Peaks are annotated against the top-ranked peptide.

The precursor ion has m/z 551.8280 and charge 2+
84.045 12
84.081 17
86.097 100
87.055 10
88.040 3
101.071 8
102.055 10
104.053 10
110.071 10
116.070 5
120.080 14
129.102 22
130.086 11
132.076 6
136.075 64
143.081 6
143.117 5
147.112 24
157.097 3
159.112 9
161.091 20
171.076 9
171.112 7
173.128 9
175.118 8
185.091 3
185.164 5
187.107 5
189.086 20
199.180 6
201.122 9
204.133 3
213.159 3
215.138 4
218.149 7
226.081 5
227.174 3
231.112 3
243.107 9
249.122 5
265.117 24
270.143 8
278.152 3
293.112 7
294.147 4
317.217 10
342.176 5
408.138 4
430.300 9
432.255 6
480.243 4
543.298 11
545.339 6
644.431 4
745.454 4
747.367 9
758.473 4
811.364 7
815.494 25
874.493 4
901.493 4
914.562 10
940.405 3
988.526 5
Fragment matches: 84.081 is imm(K-NH3); 86.097 is imm(L/I); 87.055 is imm(N); 129.102 is y1-H2O; 130.086 is y1-NH3; 147.112 is y1; 161.091 is a2; 171.076 is b2-H2O; 189.086 is b2; 270.143 is b3-H2O; 317.217 is y3; 430.300 is y4; 644.431 is y6; 758.473 is y7; 815.494 is y8; 914.562 is y9
Proposed sequence: TSVGNTILGIK (almost certain)
Formula: C48H87N13O16
Calculated monoisotopic mass: 1101.6394 Da
Intensity explained: 45%
Backbone bonds with an ion: 7 of 10
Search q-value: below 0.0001

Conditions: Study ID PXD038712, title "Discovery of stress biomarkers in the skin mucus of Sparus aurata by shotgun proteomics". Sampled organism(s): Sparus aurata. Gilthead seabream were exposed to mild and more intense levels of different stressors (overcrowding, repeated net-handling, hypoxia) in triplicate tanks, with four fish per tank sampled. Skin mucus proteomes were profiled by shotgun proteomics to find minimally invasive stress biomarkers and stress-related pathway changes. Sample conditions: material: skin mucus; treatment: hypoxia. The sample was digested using trypsin. Instrument: Q Exactive.